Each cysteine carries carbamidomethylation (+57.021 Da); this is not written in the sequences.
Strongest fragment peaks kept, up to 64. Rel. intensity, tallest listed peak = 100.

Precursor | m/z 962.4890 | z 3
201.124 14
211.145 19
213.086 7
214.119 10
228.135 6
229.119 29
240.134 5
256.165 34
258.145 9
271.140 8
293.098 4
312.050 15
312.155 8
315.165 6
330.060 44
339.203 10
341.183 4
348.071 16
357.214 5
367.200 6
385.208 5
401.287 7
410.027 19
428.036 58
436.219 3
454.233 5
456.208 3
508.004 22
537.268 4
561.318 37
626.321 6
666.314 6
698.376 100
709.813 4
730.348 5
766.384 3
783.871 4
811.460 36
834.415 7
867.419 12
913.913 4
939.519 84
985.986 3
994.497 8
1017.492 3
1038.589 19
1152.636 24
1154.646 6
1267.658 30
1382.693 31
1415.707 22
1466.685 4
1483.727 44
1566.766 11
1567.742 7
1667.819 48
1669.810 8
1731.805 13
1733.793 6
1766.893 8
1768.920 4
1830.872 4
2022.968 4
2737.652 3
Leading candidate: GVVETSLNVGVVTM[+15.9949]TDDNVQIHCLIR
Confidence: high, 99%
Modifications: oxidation on M14 | Theoretical neutral mass: 2884.4423 Da | Mass error: +1.0 ppm | Backbone bonds with an ion: 14 of 25 | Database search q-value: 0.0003 | Neutral mass: 2884.445 Da | Stretches of unproven order: G1-V3, T5-V11, T13-M14, L24-R26
Ion assignments:
mz,ion
401.287,y3
561.318,y4
698.376,y5
811.460,y6
939.519,y7
1038.589,y8
1152.636,y9
1267.658,y10
1382.693,y11
1483.727,y12
1731.805,y14
1830.872,y15
256.165,b3
385.208,b4
1154.646,b12
341.183,y5-NH3^2+
1566.766,y13-CH4SO
1667.819,y14-CH4SO
1766.893,y15-CH4SO
367.200,b4-H2O
357.214,a4
201.124,internal SL
214.119,internal NV
228.135,internal LN
229.119,internal VE
271.140,internal NVG
315.165,internal SLN

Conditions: The digestion used trypsin.